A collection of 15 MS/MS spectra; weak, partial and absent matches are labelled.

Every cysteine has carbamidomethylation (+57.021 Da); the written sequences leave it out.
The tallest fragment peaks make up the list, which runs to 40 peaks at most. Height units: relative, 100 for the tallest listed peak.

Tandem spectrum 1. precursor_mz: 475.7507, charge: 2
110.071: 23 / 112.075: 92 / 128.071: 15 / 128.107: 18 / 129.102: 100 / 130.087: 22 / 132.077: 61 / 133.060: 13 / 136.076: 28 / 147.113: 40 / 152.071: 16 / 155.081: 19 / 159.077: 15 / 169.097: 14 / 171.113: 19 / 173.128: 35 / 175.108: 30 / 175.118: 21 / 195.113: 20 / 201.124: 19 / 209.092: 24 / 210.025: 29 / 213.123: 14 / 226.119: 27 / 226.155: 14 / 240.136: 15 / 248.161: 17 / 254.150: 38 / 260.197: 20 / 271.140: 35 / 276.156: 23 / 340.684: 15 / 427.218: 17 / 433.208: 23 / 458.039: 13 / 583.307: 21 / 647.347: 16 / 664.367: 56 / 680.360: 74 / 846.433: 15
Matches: {"K(+42.01)DIFQEK selected as M+1": 0.35, "(+42.01)-KDIFQEK selected as M+1": 0.10, "KPFSNTEK": 0.05, "something unlisted": 0.50}
Fragment annotation (top candidate):
- 129.10: y1-H2O
- 130.09: y1-NH3
- 147.11: y1
- 276.16: y2
- 647.35: y5-NH3
- 664.37: y5

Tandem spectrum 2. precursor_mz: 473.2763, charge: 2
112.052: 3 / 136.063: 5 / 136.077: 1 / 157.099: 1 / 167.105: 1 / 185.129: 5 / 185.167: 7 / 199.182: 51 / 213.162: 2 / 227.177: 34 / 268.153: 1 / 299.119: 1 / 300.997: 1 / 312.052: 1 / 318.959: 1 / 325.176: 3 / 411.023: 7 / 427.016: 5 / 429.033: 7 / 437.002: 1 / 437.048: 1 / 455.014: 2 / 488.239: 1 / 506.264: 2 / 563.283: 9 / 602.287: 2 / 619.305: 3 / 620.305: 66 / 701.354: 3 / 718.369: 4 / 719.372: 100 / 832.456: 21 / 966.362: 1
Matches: {"LLVNFDPK": 0.40, "something unlisted": 0.60}
Fragment annotation:
- 185.17: internal LV-CO
- 199.18: a2
- 213.16: internal LV
- 227.18: b2
- 506.26: y4
- 602.29: y5-H2O
- 620.31: y5
- 701.35: y6-H2O
- 719.37: y6
- 832.46: y7

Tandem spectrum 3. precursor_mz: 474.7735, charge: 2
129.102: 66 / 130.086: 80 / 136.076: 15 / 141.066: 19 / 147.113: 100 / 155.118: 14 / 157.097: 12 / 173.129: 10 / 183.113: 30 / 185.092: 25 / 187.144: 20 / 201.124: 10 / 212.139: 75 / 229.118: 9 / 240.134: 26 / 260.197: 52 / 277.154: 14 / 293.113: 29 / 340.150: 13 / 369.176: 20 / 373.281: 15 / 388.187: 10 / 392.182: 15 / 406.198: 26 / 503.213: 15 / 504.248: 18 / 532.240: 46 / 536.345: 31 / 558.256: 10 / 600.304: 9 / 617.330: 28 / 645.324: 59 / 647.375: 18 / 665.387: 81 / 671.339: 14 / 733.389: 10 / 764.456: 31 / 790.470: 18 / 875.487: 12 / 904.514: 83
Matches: {"TT(-18.01)VEYLIK": 0.45, "T(-18.01)TVEYLIK": 0.45}
Same sequence; the site is what is uncertain.
Source protein: Acetyl-CoA carboxylase 1 (ACACA, Q13085)
Fragment annotation (top candidate):
- 129.10: y1-H2O
- 130.09: y1-NH3
- 136.08: immonium Y
- 147.11: y1
- 155.12: internal T(-18.01)V-CO
- 157.10: a2
- 183.11: internal T(-18.01)V
- 185.09: b2
- 201.12: internal VE-CO
- 229.12: internal VE
- 260.20: y2
- 277.15: internal YL
- 293.11: internal EY
- 373.28: y3
- 388.19: internal EYL-H2O
- 392.18: internal VEY
- 406.20: internal EYL
- 536.35: y4
- 558.26: b5-H2O
- 647.38: y5-H2O
- 665.39: y5
- 671.34: b6-H2O
- 764.46: y6

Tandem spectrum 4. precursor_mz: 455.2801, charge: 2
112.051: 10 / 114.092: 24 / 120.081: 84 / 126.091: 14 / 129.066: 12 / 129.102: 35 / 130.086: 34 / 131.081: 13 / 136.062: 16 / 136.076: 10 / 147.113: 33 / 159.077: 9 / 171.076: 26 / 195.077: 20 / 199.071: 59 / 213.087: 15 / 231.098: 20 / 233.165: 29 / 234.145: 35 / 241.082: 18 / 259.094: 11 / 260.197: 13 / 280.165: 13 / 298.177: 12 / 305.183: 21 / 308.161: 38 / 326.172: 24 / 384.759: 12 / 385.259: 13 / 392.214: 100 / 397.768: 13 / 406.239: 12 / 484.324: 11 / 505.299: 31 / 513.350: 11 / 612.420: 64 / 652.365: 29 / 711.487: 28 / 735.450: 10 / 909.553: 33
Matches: {"(+26.02)-DGVVRPLK": 0.90}
Modified residues: an acetaldehyde adduct on the N-terminus | Calculated monoisotopic mass: 908.5444 Da | Source protein: Fatty acid synthase (FASN, P49327)
Fragment annotation:
- 129.10: y1-H2O
- 130.09: y1-NH3
- 147.11: y1
- 171.08: a2
- 199.07: b2
- 260.20: y2
- 384.76: y7 2+
- 513.35: y4
- 612.42: y5
- 711.49: y6
- 909.55: prec

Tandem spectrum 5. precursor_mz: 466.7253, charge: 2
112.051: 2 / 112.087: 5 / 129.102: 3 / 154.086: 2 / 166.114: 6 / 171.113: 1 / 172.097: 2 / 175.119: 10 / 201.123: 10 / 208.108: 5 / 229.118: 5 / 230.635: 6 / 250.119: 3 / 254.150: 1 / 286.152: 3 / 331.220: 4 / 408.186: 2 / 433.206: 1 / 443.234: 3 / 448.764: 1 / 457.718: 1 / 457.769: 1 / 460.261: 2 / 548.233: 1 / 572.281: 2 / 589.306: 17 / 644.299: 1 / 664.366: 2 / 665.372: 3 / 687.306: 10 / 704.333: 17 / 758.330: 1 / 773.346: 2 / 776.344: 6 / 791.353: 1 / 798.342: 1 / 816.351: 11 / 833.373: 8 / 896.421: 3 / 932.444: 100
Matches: {"VEDEERR": 0.99}
Modified residues: none | Chemical formula: C36H61N13O16 | Calculated monoisotopic mass: 931.4359 Da | Source protein: Cytoplasmic dynein 1 heavy chain 1 (DYNC1H1, Q14204)
Fragment annotation:
- 112.09: immonium R-NH3
- 175.12: y1
- 201.12: a2
- 229.12: b2
- 286.15: y4-H2O 2+
- 331.22: y2
- 408.19: y6-H2O 2+
- 443.23: y3-NH3
- 457.72: prec-H2O 2+
- 460.26: y3
- 572.28: y4-NH3
- 589.31: y4
- 687.31: y5-NH3
- 704.33: y5
- 758.33: b6
- 816.35: y6-NH3
- 833.37: y6
- 932.44: prec

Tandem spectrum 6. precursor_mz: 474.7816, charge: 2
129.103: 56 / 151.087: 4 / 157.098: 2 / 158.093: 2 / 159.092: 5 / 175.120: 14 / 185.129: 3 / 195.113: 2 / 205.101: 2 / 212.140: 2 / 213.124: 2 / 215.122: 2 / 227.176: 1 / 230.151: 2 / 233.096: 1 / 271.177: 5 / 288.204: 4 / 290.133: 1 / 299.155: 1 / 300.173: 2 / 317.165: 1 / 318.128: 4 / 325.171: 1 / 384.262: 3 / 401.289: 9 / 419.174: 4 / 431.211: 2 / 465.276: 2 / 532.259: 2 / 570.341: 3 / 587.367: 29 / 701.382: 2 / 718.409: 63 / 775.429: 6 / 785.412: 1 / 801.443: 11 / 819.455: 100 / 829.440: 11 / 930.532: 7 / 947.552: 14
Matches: {"KTMAKVNR selected as M+1": 0.40, "something unlisted": 0.60}
Fragment annotation:
- 158.09: y1-NH3
- 175.12: y1
- 205.10: internal TM-CO
- 212.14: b2-H2O
- 213.12: b2-NH3
- 230.15: b2
- 233.10: internal TM
- 465.28: prec-H2O 2+
- 570.34: y5-NH3
- 587.37: y5
- 701.38: y6-NH3
- 718.41: y6
- 801.44: y7-H2O
- 819.46: y7
- 947.55: prec

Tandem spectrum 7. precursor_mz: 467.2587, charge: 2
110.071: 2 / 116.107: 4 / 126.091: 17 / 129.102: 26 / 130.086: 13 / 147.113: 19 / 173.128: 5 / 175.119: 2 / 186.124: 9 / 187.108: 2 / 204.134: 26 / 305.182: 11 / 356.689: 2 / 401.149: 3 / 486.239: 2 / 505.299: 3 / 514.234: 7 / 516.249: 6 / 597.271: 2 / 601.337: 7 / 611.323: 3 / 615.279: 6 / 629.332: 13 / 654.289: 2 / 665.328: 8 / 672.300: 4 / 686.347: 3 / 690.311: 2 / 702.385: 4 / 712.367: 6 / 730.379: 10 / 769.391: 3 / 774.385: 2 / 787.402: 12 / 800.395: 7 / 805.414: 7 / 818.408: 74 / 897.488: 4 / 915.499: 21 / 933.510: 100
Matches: {"(+26.02)-EMKTITGK": 0.70, "something unlisted": 0.30}
Fragment annotation:
- 129.10: y1-H2O
- 130.09: y1-NH3
- 147.11: y1
- 186.12: y2-H2O
- 187.11: y2-NH3
- 204.13: y2
- 305.18: y3
- 356.69: b6-H2O 2+
- 516.25: b4
- 601.34: a5
- 611.32: b5-H2O
- 629.33: b5
- 702.39: a6
- 712.37: b6-H2O
- 730.38: b6
- 769.39: b7-H2O
- 787.40: b7
- 933.51: prec

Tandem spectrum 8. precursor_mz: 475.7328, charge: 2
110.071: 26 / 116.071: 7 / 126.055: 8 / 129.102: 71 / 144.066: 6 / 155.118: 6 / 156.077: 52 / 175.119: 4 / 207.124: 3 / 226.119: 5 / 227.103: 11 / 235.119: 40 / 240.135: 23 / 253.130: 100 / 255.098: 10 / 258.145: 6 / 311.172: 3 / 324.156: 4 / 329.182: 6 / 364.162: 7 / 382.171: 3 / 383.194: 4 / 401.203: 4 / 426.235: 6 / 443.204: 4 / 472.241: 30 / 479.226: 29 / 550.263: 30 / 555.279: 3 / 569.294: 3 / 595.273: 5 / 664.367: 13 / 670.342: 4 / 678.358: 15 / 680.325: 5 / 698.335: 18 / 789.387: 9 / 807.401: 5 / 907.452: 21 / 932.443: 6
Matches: {"KAGM(+15.99)QAGDR selected as M+1": 0.25, "something unlisted": 0.75}
Fragment annotation:
- 175.12: y1
- 240.14: b3-NH3

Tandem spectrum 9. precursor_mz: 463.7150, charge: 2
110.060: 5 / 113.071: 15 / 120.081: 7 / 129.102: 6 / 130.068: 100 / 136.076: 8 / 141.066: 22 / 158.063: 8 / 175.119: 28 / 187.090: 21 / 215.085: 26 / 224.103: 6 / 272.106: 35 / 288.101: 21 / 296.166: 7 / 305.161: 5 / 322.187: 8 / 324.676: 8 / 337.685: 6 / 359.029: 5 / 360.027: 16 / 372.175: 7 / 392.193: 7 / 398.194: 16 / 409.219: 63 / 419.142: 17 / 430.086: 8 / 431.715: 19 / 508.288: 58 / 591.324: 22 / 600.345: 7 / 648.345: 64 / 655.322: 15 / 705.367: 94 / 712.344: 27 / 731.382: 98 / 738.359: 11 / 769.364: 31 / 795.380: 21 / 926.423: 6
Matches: {"(+26.02)-MGGM(+15.99)VSFR": 0.90}
Modified residues: an acetaldehyde adduct on the N-terminus and oxidation on M4 | Calculated monoisotopic mass: 925.4150 Da | Source protein: Acetyl-CoA carboxylase 1 (ACACA, Q13085)
Fragment annotation:
- 120.08: immonium F
- 130.07: a1
- 158.06: b1
- 175.12: y1
- 187.09: a2
- 215.09: b2
- 272.11: b3
- 305.16: y2-NH3
- 322.19: y2
- 392.19: y3-NH3
- 409.22: y3
- 419.14: b4
- 431.72: prec-CH4SO 2+
- 508.29: y4
- 591.32: y5-CH4SO
- 648.35: y6-CH4SO
- 655.32: y5
- 705.37: y7-CH4SO
- 712.34: y6
- 769.36: y7
- 926.42: prec

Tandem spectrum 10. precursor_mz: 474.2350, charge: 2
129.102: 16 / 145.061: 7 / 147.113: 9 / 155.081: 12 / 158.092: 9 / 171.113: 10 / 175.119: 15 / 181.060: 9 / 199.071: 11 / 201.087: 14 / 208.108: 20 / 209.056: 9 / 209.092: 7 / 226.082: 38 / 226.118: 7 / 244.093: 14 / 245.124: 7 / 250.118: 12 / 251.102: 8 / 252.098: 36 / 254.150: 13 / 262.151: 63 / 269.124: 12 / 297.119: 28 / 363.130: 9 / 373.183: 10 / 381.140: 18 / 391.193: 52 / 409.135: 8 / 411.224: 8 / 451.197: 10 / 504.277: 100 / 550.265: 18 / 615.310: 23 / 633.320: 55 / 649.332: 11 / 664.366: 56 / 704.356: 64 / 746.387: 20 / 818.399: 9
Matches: {"EANQDLTR selected as M+1": 0.30, "something unlisted": 0.70}
Fragment annotation:
- 158.09: y1-NH3
- 175.12: y1
- 201.09: b2
- 297.12: b3-H2O
- 504.28: y4
- 615.31: y5-NH3
- 746.39: y6

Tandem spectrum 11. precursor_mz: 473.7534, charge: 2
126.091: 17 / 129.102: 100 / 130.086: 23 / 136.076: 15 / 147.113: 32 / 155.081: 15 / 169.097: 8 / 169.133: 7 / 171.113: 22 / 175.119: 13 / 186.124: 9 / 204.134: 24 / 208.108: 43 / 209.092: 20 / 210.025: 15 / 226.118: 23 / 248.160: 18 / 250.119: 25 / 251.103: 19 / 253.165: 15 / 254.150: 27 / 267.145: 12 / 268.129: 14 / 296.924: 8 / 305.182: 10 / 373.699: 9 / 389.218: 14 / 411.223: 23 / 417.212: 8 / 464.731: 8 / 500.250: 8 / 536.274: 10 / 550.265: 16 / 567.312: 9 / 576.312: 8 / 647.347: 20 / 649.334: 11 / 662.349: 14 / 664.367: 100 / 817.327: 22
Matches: {"QPASSK(+42.01)GTK selected as M+1": 0.65, "(+42.01)-QPASSKGTK selected as M+1": 0.30}
Same sequence; the site is what is uncertain.
Source protein: Isoform 3 of Double zinc ribbon and ankyrin repeat-containing protein 1 (DZANK1, Q9NVP4-3)
Fragment annotation (top candidate):
- 126.09: immonium K(ac)-NH3
- 129.10: y1-H2O
- 130.09: y1-NH3
- 147.11: y1
- 208.11: b2-H2O
- 209.09: b2-NH3
- 226.12: b2
- 248.16: y2
- 305.18: y3

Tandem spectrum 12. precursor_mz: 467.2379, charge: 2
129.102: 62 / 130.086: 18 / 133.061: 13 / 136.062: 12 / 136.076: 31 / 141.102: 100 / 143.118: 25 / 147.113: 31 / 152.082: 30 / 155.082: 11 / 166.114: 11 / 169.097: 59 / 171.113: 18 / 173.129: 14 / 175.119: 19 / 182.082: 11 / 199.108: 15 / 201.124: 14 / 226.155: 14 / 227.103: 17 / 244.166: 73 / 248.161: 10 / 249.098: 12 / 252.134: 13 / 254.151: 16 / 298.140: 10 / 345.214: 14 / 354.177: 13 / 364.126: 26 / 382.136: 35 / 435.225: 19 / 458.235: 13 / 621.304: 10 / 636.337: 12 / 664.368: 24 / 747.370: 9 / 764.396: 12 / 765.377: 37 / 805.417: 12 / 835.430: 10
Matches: {"(+26.02)-AAEQYTPK": 0.85, "something unlisted": 0.15}
Modified residues: an acetaldehyde adduct on the N-terminus | Calculated monoisotopic mass: 932.4603 Da | Source protein: Fatty acid synthase (FASN, P49327)
Fragment annotation:
- 129.10: y1-H2O
- 130.09: y1-NH3
- 136.08: immonium Y
- 141.10: a2
- 147.11: y1
- 169.10: b2
- 171.11: internal TP-CO
- 199.11: internal TP
- 226.16: y2-H2O
- 244.17: y2
- 298.14: b3
- 345.21: y3
- 458.24: prec-H2O 2+
- 636.34: y5
- 747.37: y6-H2O
- 765.38: y6

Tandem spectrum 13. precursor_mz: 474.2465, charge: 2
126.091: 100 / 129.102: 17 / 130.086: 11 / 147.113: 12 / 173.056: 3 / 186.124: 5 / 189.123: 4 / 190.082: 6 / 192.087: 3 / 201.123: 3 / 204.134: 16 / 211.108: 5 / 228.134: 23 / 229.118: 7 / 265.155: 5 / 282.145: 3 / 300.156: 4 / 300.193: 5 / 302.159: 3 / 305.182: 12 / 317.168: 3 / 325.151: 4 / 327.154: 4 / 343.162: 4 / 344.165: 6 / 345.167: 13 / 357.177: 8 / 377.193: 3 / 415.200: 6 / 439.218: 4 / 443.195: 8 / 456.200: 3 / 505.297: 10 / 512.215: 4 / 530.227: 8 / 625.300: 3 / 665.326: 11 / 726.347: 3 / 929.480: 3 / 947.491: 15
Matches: {"(+26.02)-QLM(+15.99)EVTGK": 0.90}
Modified residues: an acetaldehyde adduct on the N-terminus and oxidation on M3 | Calculated monoisotopic mass: 946.4794 Da | Source protein: Ubiquitin-associated protein 2 (UBAP2, Q5T6F2)
Fragment annotation:
- 129.10: y1-H2O
- 130.09: y1-NH3
- 147.11: y1
- 186.12: y2-H2O
- 204.13: y2
- 305.18: y3
- 415.20: b3
- 625.30: b5-H2O
- 726.35: b6-H2O
- 947.49: prec

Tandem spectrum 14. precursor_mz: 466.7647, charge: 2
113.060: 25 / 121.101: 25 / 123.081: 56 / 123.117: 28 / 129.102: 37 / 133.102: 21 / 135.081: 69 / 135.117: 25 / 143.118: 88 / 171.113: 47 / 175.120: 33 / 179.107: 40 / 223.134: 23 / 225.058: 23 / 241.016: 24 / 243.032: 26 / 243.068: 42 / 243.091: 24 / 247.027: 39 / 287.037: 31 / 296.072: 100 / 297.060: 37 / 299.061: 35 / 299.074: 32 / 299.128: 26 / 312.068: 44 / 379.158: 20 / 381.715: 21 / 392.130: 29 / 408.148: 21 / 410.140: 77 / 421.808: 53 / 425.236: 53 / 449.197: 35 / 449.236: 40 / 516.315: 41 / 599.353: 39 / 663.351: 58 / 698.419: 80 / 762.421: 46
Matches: {"AVVM(+15.99)DLLR": 0.70, "something unlisted": 0.30}
Fragment annotation:
- 143.12: a2
- 171.11: b2
- 175.12: y1
- 381.72: y6 2+
- 516.32: y4
- 599.35: y5-CH4SO
- 663.35: y5
- 698.42: y6-CH4SO
- 762.42: y6

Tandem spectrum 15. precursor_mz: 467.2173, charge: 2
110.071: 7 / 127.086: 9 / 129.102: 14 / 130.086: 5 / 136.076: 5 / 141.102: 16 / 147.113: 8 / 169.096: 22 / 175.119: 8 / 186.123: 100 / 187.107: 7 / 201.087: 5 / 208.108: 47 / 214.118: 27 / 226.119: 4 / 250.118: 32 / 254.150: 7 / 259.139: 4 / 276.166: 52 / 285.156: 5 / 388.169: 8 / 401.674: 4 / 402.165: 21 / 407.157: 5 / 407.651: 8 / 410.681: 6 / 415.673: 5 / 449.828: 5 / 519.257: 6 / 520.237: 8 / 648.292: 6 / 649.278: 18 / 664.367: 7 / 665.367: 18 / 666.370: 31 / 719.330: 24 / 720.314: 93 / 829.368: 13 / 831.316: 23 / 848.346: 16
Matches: {"NVAEEN(+0.98)TR": 0.99}
Modified residues: deamidation on N6 | Chemical formula: C36H60N12O17 | Calculated monoisotopic mass: 932.4199 Da | Source protein: Ubiquitin carboxyl-terminal hydrolase 16 (USP16, Q9Y5T5)
Fragment annotation:
- 175.12: y1
- 186.12: a2
- 201.09: internal AE
- 214.12: b2
- 259.14: y2-NH3
- 276.17: y2
- 285.16: b3
- 520.24: y4
- 649.28: y5
- 720.31: y6

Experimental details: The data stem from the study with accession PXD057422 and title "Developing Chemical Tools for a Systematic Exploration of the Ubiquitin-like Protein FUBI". Sample organism: Homo sapiens. The proteins were cleaved with trypsin. Instrument | Orbitrap Exploris 480. The peak lists were processed by MaxQuant, which moves fragments of known charge to their 1+ m/z.